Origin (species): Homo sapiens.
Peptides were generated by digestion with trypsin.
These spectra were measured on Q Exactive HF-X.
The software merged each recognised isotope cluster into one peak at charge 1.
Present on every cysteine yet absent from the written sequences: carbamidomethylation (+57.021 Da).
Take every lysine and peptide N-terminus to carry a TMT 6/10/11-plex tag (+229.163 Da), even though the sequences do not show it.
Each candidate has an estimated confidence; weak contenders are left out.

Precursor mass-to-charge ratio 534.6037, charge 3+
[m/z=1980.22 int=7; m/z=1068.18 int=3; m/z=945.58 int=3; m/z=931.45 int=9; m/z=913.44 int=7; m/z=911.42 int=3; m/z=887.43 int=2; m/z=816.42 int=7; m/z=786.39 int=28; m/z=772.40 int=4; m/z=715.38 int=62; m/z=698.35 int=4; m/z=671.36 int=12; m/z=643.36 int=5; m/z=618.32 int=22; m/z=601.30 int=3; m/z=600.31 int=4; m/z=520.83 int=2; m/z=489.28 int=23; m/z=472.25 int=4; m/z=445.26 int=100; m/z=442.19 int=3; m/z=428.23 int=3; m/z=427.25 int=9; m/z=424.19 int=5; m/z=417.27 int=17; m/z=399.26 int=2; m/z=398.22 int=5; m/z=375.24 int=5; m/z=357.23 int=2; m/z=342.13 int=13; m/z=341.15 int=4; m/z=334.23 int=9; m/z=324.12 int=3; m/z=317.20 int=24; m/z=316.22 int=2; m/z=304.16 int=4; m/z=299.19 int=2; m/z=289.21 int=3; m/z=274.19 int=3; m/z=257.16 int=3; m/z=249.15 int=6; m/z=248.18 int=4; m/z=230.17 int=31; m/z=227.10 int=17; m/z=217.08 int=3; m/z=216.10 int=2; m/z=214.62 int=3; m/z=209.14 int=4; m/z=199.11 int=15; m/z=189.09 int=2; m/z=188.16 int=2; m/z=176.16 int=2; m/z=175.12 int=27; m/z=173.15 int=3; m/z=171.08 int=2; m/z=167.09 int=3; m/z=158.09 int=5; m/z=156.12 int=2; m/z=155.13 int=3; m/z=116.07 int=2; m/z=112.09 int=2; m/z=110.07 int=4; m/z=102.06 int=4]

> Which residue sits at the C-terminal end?
Arginine (R).

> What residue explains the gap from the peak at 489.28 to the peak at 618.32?
Difference 129.04, in line with glutamate (E) (residue mass 129.04).

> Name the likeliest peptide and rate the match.
SQPEDTPENTVR
Estimated confidence: 0.99

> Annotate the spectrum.
102.06 imm(E) | 112.09 imm(R-NH3) | 158.09 y1-NH3 | 175.12 y1 | 189.09 internal-DT-CO | 199.11 internal-TP | 216.10 internal-NT | 217.08 internal-DT | 227.10 internal-PE | 230.17 tag ion | 257.16 y2-NH3 | 274.19 y2 | 289.21 a1 | 317.20 b1 | 324.12 internal-PED-H2O | 341.15 internal-PEN | 342.13 internal-PED | 357.23 y3-H2O | 375.24 y3 | 417.27 a2 | 427.25 b2-H2O | 428.23 b2-NH3 | 442.19 internal-TPEN | 445.26 b2 | 472.25 y4-NH3 | 489.28 y4 | 600.31 y5-H2O | 601.30 y5-NH3 | 618.32 y5 | 643.36 a4 | 671.36 b4 | 698.35 y6-NH3 | 715.38 y6 | 786.39 b5 | 816.42 y7 | 887.43 b6 | 913.44 y8-H2O | 931.45 y8

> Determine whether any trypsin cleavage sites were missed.
Zero missed sites.